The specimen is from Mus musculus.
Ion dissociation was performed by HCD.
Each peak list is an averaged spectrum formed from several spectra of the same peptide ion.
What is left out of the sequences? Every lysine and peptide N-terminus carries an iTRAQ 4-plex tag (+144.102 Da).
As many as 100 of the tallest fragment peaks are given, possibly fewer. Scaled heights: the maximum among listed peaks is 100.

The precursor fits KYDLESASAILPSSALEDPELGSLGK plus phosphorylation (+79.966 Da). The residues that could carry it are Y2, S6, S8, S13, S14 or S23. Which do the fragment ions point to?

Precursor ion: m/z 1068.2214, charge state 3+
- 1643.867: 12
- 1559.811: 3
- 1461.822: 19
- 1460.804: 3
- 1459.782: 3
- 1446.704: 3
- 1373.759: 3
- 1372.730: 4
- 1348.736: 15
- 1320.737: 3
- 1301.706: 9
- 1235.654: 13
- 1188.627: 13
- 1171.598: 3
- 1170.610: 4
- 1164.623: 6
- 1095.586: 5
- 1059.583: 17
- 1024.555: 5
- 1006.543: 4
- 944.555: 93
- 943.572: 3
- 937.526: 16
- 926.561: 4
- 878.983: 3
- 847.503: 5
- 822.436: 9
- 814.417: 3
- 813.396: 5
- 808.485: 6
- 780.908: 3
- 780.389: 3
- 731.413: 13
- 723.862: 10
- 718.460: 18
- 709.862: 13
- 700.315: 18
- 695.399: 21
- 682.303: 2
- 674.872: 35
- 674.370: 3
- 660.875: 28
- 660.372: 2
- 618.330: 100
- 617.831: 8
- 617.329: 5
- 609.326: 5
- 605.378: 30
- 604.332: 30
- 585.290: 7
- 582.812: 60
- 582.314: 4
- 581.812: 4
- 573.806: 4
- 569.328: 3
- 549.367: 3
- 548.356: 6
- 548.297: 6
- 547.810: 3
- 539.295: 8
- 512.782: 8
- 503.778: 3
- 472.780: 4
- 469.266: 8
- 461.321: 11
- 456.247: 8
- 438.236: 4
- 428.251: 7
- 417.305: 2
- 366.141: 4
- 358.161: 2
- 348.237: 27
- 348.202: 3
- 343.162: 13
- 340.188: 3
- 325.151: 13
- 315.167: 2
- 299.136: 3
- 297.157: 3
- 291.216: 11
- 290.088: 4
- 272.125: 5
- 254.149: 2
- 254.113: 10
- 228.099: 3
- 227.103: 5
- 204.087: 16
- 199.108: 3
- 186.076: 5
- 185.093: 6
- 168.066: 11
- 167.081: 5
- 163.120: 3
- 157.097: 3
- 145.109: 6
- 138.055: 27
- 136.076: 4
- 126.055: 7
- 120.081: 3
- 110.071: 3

The peptide is KYDLESAS[Phospho]AILPSSALEDPELGSLGK; the site is S8. Looking at b6(2+) at 512.782, b7(2+) at 548.297 and b6 at 1024.555, the match is with S8, not with S6. Judged by b10(2+) at 723.862, y15(2+) at 822.436 and y15 at 1643.867, the fit is to S8 and not to S13. The signal assigned to b5(2+) at 469.266, b3 at 695.399 and b5 at 937.526 is compatible with S8 and not with Y2.

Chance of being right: 0.99
Peak annotations:
291.216	y1
348.237	y2
461.321	y3
548.356	y4
605.378	y5
718.460	y6
847.503	y7
944.555	y8
472.780	y8(2+)
1059.583	y9
1188.627	y10
1301.706	y11
1372.730	y12
1459.782	y13
1643.867	y15
822.436	y15(2+)
878.983	y16(2+)
417.305	b1
695.399	b3
348.202	b3(2+)
808.485	b4
937.526	b5
469.266	b5(2+)
1024.555	b6
512.782	b6(2+)
1095.586	b7
548.297	b7(2+)
1446.704	b10
723.862	b10(2+)
1559.811	b11
1170.610	y10-H2O
1171.598	y10-NH3
1006.543	b6-H2O
503.778	b6-H2O(2+)
539.295	b7-H2O(2+)
1164.623	b8-H3PO4
582.812	b8-H3PO4(2+)
1235.654	b9-H3PO4
618.330	b9-H3PO4(2+)
1348.736	b10-H3PO4
674.872	b10-H3PO4(2+)
1461.822	b11-H3PO4
731.413	b11-H3PO4(2+)
157.097	int(PS-CO)
167.081	int(PS-H2O)
185.093	int(PS)
199.108	int(PE-CO)
227.103	int(PE)
254.113	int(PSS-H2O)
272.125	int(PSS)
315.167	int(GSLG)
340.188	int(PEL)
343.162	int(PSSA)
358.161	int(DLE)
456.247	int(PSSAL)
585.290	int(PSSALE)
136.076	imm(Y)
145.109	tag ion
549.367	y4 iso1
1460.804	y13 iso1